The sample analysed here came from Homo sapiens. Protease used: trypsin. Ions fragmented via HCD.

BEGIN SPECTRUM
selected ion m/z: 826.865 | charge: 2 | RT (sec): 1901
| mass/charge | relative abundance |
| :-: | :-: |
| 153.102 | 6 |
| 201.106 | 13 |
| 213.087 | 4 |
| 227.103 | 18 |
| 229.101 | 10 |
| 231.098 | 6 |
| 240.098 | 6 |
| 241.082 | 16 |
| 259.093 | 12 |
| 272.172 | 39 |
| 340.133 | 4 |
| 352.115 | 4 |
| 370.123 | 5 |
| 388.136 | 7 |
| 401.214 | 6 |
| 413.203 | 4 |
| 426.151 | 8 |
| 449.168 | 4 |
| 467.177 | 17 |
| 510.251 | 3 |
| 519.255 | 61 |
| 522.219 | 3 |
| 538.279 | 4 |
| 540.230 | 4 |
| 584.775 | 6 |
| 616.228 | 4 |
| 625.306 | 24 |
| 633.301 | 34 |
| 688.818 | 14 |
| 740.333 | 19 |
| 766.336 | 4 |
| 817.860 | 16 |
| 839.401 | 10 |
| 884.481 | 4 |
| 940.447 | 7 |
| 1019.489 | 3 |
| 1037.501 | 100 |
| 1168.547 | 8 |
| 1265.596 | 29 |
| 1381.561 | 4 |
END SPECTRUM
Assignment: EQ(deam)EPMPTVDSHEPR, 99%
Mods: deamidation on Q2
Monoisotopic mass: 1651.7148 Da
Explained intensity: 90%
Cleavages seen: 10 of 13
Precursor neutral mass: 1651.715 Da
Order not fixed by the main ion series: E1-Q2, S10-H11, P13-R14
Labelled peaks: 201.106: internal PM-CO, 227.103: internal EP, 229.101: internal PM, 231.098: a2, 241.082: b2-H2O, 259.093: b2, 272.172: y2, 370.123: b3-H2O, 388.136: b3, 401.214: y3, 413.203: internal PTVD, 467.177: b4-H2O, 510.251: y9-H2O²⁺, 519.255: y9²⁺, 584.775: y10²⁺, 616.228: b5, 625.306: y5, 633.301: y11²⁺, 688.818: y12-H2O²⁺, 740.333: y6, 817.860: prec-H2O²⁺, 839.401: y7, 940.447: y8, 1019.489: y9-H2O, 1037.501: y9, 1168.547: y10, 1265.596: y11, 1381.561: b12